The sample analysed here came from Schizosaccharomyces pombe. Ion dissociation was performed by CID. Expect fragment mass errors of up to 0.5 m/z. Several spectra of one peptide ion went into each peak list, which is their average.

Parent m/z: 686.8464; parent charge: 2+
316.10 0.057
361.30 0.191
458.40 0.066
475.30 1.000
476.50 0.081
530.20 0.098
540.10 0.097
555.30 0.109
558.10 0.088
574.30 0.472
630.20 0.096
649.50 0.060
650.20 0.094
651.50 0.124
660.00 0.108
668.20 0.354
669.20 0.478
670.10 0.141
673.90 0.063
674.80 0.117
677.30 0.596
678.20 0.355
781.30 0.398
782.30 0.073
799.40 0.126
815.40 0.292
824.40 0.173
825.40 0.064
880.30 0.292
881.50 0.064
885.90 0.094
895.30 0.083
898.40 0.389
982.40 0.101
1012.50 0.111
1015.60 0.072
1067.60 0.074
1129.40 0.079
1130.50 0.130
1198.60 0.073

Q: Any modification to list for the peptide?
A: No.

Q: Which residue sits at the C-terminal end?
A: It is arginine (R).

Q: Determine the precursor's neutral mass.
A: 1371.678 Da = 2 × (m/z − 1.00728).

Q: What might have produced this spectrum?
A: ELDEAQLVNWR
Posterior probability: 0.99

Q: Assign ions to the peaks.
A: {"y2": 361.30, "y3": 475.30, "y4": 574.30, "y6": 815.40, "y8": 1015.60, "y9": 1130.50, "b5": 558.10, "b7": 799.40, "b8": 898.40, "b9": 1012.50, "b10": 1198.60, "y3-NH3": 458.40, "b5-H2O": 540.10, "b6-H2O": 668.20, "b6-NH3": 669.20, "b7-H2O": 781.30, "b8-H2O": 880.30, "a5": 530.20, "b6-NH3 isotope": 670.10}

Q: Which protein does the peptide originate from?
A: Pre-mRNA-processing factor 39 (prp39, O74970), residues 276 to 286.

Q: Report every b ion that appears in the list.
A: b5, b7, b8, b9 and b10.

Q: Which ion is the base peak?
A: Assignment for m/z 475.30: y3, i.e. the last 3 residues (NWR), charge 1+.